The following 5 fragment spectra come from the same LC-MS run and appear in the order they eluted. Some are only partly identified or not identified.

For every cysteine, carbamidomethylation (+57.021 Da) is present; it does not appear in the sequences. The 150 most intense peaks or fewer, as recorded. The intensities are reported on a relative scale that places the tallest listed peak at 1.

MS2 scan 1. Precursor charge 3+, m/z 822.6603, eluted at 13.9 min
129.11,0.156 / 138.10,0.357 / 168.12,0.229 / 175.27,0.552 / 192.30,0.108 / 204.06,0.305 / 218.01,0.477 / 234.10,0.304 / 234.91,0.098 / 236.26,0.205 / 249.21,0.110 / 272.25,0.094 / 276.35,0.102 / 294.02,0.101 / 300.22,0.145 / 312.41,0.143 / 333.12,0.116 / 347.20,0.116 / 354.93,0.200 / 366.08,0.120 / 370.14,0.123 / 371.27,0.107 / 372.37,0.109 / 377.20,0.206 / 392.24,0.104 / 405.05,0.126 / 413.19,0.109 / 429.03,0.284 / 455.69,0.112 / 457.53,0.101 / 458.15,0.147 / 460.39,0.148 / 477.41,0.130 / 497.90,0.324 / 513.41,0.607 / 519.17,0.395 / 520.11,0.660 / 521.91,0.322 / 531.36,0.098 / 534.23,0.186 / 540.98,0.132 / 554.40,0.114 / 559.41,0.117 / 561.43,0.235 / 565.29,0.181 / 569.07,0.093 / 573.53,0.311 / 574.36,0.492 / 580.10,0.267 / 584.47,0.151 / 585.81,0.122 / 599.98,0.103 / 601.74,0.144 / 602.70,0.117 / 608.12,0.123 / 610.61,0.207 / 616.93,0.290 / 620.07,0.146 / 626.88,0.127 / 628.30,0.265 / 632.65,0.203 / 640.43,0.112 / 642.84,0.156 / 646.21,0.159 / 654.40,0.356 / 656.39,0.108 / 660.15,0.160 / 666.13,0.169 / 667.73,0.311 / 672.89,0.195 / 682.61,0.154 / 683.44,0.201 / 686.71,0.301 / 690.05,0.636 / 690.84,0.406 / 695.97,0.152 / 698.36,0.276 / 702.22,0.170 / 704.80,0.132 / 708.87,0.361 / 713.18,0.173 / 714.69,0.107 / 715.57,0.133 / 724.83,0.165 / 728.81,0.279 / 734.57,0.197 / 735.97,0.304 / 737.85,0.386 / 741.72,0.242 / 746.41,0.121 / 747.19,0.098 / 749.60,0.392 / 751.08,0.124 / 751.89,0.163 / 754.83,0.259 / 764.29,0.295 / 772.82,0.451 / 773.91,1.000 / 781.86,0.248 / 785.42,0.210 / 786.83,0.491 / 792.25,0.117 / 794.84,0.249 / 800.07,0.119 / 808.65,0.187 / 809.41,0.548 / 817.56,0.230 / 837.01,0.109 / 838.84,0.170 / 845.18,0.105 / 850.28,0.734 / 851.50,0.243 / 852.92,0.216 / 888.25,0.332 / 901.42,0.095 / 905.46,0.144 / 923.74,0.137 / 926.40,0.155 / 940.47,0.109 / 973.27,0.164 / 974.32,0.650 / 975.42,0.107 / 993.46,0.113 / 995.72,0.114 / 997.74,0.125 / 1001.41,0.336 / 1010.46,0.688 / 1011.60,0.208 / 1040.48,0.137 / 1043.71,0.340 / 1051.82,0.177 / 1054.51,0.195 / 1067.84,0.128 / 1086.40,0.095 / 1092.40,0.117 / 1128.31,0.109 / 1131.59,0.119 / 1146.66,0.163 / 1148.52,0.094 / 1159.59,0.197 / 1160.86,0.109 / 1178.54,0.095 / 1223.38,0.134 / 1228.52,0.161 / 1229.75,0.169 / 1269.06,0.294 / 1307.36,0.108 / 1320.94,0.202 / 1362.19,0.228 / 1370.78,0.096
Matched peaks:
  519.17 y4
  850.28 y7 +SED
  1010.46 y8 +C
  574.36 y9 2+ +H
  1307.36 y10 +C
  654.40 y10 2+
  690.05 y11 2+ +A
  218.01 b2 +CG
  728.81 b12 2+
  1054.51 b17 2+
  1146.66 b19 2+ +LA
  974.32 b8 or b16 2+
  1011.60 y8 13C
Match: CGEVRNEENACHCSEDCLAR - very strong, 99%
Calculated monoisotopic mass: 2464.9577 Da
Species: Homo sapiens
Precursor neutral mass: 2464.959 Da

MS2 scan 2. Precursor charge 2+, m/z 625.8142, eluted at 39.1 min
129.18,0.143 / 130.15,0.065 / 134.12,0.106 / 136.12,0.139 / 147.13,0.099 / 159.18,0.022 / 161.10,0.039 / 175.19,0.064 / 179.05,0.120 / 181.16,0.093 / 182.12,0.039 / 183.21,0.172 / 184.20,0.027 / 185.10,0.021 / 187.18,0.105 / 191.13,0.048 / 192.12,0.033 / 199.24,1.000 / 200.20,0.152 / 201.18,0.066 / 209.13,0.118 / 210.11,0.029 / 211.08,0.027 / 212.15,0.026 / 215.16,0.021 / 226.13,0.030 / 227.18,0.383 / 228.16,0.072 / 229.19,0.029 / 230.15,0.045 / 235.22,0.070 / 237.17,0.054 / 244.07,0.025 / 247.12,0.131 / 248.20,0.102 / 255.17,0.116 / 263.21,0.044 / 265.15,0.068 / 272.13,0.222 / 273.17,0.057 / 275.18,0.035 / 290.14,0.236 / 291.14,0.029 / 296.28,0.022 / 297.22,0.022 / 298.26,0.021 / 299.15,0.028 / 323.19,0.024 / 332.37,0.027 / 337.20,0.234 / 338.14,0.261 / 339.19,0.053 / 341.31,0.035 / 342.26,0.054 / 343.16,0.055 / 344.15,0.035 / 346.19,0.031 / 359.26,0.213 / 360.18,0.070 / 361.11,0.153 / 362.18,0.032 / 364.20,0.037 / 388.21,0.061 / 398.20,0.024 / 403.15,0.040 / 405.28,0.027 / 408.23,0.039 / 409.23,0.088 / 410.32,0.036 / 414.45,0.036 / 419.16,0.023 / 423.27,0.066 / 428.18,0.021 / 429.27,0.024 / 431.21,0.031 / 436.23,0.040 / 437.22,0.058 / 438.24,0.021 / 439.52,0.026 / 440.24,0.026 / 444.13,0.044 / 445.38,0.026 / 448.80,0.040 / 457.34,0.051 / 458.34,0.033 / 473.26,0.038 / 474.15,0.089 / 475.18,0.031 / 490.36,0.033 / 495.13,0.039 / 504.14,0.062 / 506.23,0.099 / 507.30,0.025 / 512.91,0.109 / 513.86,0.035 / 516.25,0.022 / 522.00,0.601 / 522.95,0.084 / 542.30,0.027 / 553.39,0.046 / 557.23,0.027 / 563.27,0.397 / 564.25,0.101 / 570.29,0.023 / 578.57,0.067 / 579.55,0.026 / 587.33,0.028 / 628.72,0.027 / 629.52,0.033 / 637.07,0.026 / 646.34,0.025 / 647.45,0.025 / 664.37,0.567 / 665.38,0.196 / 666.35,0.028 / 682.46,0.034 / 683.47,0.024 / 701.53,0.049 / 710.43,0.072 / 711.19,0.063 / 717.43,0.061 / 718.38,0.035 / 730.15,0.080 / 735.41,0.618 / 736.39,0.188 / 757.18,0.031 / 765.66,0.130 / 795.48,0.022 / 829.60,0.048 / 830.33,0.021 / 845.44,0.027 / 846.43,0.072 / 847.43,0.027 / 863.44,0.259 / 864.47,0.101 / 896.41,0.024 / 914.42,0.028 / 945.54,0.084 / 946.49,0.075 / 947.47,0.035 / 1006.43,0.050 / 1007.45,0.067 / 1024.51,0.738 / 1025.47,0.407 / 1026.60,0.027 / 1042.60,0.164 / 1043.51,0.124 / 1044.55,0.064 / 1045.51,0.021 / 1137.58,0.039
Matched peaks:
  147.13 y1 +K
  710.43 y8
  1024.51 y11 +CGP
  512.91 y11 2+
  227.18 b2 +EP
  444.13 b4 +CG
  129.18 y1-H2O
  209.13 b2-H2O
  199.24 a2
  359.26 a3
  1025.47 y11 13C
Match: EPCGPLGGPAPAK - strong, 95%
Calculated monoisotopic mass: 1249.6125 Da
Species: Homo sapiens
Precursor neutral mass: 1249.614 Da

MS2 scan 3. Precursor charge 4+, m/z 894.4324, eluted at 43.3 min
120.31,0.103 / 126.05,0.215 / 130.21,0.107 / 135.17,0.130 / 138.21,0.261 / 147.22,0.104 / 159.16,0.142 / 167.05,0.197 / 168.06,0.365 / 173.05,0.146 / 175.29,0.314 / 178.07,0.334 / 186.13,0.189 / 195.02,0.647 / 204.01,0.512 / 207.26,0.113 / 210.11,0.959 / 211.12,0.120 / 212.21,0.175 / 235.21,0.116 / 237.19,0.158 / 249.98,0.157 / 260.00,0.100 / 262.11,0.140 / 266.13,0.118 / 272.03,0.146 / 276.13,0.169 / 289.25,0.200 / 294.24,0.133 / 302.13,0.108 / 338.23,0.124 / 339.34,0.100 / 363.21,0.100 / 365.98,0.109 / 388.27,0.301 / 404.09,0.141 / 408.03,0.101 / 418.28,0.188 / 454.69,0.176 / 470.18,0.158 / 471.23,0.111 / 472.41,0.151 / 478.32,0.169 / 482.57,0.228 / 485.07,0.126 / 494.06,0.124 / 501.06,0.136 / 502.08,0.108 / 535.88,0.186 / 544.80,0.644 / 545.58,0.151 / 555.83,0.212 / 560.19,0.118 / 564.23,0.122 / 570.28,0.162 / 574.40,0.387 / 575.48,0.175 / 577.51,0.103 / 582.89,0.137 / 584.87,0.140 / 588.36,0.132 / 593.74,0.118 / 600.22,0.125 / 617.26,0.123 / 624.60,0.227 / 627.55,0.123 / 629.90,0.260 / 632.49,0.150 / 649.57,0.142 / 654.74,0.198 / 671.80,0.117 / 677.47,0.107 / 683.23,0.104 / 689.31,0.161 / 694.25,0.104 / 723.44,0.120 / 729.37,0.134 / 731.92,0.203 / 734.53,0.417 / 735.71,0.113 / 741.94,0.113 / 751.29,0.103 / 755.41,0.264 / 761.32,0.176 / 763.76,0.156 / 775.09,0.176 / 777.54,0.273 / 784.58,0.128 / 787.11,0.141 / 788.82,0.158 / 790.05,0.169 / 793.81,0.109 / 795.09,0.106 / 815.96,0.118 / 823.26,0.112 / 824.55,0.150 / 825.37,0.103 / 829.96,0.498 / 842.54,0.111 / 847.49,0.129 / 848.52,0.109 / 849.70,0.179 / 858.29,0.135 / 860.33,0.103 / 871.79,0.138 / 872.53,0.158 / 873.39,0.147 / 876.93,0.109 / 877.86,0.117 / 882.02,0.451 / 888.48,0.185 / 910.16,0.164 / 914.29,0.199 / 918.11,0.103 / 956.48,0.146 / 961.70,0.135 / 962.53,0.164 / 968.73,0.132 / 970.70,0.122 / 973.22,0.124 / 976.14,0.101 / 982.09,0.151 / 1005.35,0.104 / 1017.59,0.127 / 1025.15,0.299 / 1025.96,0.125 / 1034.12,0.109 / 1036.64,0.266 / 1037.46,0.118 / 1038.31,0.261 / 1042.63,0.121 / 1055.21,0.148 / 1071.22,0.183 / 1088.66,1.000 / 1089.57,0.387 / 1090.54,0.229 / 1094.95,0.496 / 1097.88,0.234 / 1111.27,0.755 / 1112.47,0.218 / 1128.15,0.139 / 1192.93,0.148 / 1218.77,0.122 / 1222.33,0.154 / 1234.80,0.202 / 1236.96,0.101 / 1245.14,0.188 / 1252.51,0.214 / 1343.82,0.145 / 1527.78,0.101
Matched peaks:
  175.29 y1 +R
  289.25 y3 +GG
  388.27 y4 +V
  574.40 y5 +W
  847.49 y8 +SSV
  1088.66 y11 +PGS
  544.80 y11 2+
  1025.15 y19 2+
  1094.95 y30 3+
  195.02 b2 +GH
  294.24 b3 +V
  1111.27 b20 2+
  829.96 b22 3+ +HE
  266.13 a3
  120.31 Imm-F
  159.16 Imm-W
  575.48 y5 13C
Match: GHVGQDRVDFGQTEPHTVLFHEPGSSSVWVGGR - very strong, 99%
Calculated monoisotopic mass: 3573.7138 Da
Species: Homo sapiens
Precursor neutral mass: 3573.700 Da

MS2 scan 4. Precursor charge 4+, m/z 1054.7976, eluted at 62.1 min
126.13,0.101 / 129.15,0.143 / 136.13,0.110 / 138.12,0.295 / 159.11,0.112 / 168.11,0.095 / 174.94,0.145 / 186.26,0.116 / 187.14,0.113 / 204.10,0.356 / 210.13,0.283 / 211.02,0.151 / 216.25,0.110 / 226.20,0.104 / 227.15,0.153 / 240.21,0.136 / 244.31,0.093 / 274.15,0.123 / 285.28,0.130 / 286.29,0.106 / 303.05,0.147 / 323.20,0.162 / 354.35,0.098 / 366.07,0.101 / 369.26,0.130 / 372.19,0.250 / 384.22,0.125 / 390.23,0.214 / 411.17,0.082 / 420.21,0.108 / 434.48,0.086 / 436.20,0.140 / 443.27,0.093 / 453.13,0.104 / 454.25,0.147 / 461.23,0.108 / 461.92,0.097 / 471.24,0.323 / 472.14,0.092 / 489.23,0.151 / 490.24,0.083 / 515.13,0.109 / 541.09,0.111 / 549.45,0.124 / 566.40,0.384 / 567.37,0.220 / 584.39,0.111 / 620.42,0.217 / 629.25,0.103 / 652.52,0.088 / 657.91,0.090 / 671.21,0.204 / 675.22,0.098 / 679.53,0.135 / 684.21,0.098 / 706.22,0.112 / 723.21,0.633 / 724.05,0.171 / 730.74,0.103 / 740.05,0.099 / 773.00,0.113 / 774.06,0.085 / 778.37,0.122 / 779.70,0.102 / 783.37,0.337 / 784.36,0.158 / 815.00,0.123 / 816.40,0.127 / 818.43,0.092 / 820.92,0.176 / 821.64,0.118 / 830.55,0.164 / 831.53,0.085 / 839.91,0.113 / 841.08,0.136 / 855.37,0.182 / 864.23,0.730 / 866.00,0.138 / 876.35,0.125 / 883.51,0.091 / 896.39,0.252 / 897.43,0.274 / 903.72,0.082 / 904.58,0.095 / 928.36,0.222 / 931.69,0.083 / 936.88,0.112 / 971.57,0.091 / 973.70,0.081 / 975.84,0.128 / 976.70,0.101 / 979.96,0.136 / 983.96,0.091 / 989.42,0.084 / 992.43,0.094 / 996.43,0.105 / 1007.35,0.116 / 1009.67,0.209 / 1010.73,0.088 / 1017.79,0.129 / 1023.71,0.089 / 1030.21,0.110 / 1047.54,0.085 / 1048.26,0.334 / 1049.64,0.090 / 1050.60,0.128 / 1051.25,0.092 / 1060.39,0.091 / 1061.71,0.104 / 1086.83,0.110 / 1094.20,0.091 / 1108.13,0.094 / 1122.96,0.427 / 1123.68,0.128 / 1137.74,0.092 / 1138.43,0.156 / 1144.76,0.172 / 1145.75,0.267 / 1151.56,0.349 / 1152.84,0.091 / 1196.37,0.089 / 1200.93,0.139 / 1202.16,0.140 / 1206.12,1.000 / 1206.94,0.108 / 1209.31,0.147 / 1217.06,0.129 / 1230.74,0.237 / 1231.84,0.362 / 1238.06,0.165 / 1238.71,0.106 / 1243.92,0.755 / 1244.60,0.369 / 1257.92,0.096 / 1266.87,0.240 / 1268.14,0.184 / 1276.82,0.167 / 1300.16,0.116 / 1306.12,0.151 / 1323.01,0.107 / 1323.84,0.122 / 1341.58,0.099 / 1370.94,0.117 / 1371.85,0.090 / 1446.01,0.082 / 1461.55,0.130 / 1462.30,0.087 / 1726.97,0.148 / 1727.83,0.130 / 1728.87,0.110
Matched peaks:
  434.48 y4
  620.42 y5 +W
  783.37 y6 +Y
  896.39 y7 +I
  1009.67 y8 +L
  723.21 y12 2+
  1726.97 y15 +PGQ
  864.23 y15 2+
  1137.74 y19 2+
  1230.74 y20 2+ +W
  1461.55 y24 2+
  1151.56 y29 3+
  1206.12 y30 3+ +Y
  303.05 b3 +SSQ
  390.23 b4 +S
  489.23 b5 +V
  372.19 b4-H2O
  471.24 b5-H2O
  584.39 b6-H2O or b11 2+
  1323.01 y22 2+ or b23 2+
  1050.60 prec-H2O 4+
  136.13 Imm-Y
  159.11 Imm-W
  472.14 b5-H2O 13C
  784.36 y6 13C
  1010.73 y8 13C
  1727.83 y15 13C
Match: SSQSVLYSSNNKNYLAWYQQKPGQPPKLLIYWASTR - very strong, 99%
Calculated monoisotopic mass: 4215.1542 Da
Species: Homo sapiens
Precursor neutral mass: 4215.161 Da

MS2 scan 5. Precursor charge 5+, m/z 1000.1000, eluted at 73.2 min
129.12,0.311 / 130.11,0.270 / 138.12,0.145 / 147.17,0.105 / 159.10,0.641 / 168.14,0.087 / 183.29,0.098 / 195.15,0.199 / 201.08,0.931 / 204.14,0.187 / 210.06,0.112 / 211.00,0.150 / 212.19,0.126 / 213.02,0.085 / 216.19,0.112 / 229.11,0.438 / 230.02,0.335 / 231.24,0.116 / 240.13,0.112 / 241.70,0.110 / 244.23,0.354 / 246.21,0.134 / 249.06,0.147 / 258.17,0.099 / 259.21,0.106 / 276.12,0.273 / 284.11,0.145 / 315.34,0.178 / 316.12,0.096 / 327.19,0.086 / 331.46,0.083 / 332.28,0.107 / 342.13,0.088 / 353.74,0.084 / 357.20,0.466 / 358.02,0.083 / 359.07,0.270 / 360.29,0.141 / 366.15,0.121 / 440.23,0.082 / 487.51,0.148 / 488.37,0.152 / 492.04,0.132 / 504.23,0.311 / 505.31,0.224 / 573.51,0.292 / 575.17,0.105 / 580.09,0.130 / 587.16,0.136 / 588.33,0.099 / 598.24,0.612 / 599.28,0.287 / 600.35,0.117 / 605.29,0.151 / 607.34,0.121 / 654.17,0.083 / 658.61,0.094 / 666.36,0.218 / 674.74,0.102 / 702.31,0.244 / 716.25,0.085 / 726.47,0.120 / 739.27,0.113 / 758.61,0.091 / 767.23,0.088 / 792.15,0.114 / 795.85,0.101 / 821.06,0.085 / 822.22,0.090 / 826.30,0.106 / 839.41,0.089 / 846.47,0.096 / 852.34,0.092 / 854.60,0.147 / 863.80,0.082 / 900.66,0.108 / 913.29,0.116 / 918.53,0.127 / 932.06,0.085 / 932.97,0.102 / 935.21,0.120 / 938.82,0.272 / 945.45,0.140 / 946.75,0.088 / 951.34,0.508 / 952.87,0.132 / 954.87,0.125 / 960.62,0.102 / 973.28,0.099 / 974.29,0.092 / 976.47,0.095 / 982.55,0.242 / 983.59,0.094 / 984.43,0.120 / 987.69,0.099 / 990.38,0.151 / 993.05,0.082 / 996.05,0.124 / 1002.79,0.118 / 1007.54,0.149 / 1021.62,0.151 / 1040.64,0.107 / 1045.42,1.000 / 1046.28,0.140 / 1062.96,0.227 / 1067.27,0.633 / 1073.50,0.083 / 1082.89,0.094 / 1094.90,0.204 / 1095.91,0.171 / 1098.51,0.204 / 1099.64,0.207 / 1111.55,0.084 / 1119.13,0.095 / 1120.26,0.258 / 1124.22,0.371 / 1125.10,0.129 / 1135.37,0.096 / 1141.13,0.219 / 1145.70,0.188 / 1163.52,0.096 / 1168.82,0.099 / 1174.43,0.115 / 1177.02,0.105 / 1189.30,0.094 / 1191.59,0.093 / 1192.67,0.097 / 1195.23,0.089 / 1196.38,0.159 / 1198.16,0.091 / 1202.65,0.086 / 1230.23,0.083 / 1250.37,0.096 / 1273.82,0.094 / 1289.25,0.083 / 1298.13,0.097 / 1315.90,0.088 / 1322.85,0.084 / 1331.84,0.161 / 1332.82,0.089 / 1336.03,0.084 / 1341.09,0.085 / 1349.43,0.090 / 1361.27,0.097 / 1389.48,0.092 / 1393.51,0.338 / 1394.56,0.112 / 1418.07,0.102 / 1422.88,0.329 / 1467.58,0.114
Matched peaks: no ion series assigned
Match: no confident match
Precursor neutral mass: 4995.464 Da

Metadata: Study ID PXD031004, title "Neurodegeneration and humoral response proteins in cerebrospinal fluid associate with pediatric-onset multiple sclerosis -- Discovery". Taxon: Homo sapiens. Experimental condition: material: cerebrospinal fluid; time: first demyelinating attack. Protease: trypsin. The measurements were made on Orbitrap Fusion. Expect fragment mass errors of up to 0.5 m/z.